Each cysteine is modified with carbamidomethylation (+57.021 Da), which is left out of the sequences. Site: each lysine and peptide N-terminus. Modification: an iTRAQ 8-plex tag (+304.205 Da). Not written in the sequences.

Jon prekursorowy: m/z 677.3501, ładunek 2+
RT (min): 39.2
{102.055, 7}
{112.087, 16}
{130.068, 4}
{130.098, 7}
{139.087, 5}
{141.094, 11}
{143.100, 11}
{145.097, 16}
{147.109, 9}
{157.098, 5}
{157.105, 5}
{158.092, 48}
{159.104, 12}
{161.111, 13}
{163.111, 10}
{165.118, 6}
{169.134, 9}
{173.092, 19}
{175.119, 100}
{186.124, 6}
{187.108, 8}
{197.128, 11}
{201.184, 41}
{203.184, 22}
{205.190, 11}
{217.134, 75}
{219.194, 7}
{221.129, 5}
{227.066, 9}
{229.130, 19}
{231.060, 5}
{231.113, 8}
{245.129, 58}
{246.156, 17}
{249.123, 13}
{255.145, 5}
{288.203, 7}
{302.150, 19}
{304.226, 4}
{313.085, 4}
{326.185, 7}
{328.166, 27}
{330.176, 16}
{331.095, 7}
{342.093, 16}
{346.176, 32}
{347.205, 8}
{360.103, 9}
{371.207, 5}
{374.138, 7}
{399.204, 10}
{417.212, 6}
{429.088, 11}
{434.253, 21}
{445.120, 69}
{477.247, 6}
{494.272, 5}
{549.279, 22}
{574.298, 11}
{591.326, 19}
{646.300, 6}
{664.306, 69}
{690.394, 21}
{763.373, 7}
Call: EDDVPFTAR
Certainty: very strong, 99%
Competing matches: -
Error: -1.7 ppm
Explained intensity: 45%
Cleavages seen: 8 of 8
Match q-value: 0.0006
Protein match: GATOR complex protein NPRL3 (Nprl3, A0A8I6AV56)
Position in protein: 438-446
Marked peaks: 102.06 [immonium E] | 112.09 [immonium R-NH3] | 157.11 [y1-H2O] | 158.09 [y1-NH3] | 175.12 [y1] | 229.13 [y2-NH3] | 246.16 [y2] | 328.17 [int(PFT-H2O)] | 330.18 [y3-NH3] | 346.18 [int(PFT)] | 347.21 [y3] | 417.21 [int(PFTA)] | 434.25 [b1] | 477.25 [y4-NH3] | 494.27 [y4] | 549.28 [b2] | 574.30 [y5-NH3] | 591.33 [y5] | 646.30 [b3-H2O] | 664.31 [b3] | 690.39 [y6] | 763.37 [b4]

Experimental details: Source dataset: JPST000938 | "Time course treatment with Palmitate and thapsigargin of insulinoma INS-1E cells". Sample source (organism): Rattus rattus. Sample conditions: material: INS-1E insulinoma cells; strain: INS-1E. The peptides result from digestion with trypsin. Which instrument and fragmentation? LTQ Orbitrap Velos and HCD.